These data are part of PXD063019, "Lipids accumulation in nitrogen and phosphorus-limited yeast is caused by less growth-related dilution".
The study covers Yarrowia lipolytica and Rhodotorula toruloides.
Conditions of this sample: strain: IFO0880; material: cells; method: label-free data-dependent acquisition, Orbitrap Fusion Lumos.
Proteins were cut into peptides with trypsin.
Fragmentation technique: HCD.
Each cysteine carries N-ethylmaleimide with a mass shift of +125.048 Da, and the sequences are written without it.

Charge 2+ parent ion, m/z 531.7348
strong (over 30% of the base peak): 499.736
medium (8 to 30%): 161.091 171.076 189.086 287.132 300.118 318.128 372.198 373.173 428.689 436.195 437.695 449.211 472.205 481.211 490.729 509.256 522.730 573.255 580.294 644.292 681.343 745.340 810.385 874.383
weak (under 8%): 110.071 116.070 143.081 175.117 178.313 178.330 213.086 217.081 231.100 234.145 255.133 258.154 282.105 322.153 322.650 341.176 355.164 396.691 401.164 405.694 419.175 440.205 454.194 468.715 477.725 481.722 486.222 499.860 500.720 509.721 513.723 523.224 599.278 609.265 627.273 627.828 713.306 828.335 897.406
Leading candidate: TSETAHNM(ox)R
Certainty: 0.99
Other contenders: none in contention
Elemental formula: C40H67N15O17S; Error: -0.9 ppm; Explained intensity: 85%; Bond coverage: 8 of 8
Peak labels: 110.071 immonium H | 161.091 a2 | 171.076 b2-H2O | 175.117 y1 | 189.086 b2 | 217.081 SE internal | 255.133 y4-CH4SO++ | 258.154 y2-CH4SO | 287.132 y4++ | 300.118 b3-H2O | 318.128 b3 | 322.153 y2 | 322.650 y5++ | 341.176 y6-CH4SO++ | 372.198 y3-CH4SO | 373.173 y6++ | 401.164 b4-H2O | 405.694 y7-CH4SO++ | 419.175 b4 | 428.689 y7-H2O++ | 436.195 y3 | 437.695 y7++ | 449.211 y8-CH4SO++ | 472.205 b5-H2O | 481.211 y8++ | 499.736 p-CH4SO++ | 509.256 y4-CH4SO | 522.730 p-H2O++ | 523.224 p-NH3++ | 573.255 y4 | 580.294 y5-CH4SO | 599.278 a6 | 609.265 b6-H2O | 627.273 b6 | 644.292 y5 | 681.343 y6-CH4SO | 745.340 y6 | 810.385 y7-CH4SO | 874.383 y7